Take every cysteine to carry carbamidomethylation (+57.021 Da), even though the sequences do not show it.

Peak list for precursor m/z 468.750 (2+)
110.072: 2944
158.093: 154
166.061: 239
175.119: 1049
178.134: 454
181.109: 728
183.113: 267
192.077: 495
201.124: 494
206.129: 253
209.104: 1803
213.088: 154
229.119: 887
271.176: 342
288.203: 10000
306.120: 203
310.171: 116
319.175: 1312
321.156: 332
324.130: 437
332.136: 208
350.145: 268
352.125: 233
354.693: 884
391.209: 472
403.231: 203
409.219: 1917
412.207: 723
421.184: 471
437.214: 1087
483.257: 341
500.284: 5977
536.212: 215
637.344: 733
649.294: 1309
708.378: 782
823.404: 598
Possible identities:
- LDAHPDIR, very strong
Calculated monoisotopic mass: 935.4825 Da
Protein match: Protein-tyrosine sulfotransferase 1 (TPST1, O60507)
Taxon: Homo sapiens
Precursor neutral mass: 935.485 Da
Ions assigned: imm H at 110.072, y(1)-NH3 at 158.093, y(1) at 175.119, internal-AH-CO at 181.109, a(2) at 201.124, internal-AH at 209.104, internal-PD at 213.088, b(2) at 229.119, y(2)-NH3 at 271.176, y(2) at 288.203, y(5)-H2O++ at 310.171, y(5)++ at 319.175, internal-DAH at 324.130, internal-HPD at 350.145, y(6)++ at 354.693, y(3) at 403.231, a(4) at 409.219, y(7)++ at 412.207, internal-DAHP at 421.184, b(4) at 437.214, y(4)-NH3 at 483.257, y(4) at 500.284, y(5) at 637.344, b(6) at 649.294, y(6) at 708.378, y(7) at 823.404

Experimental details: Organism of origin: Homo sapiens. Fragmentation: HCD.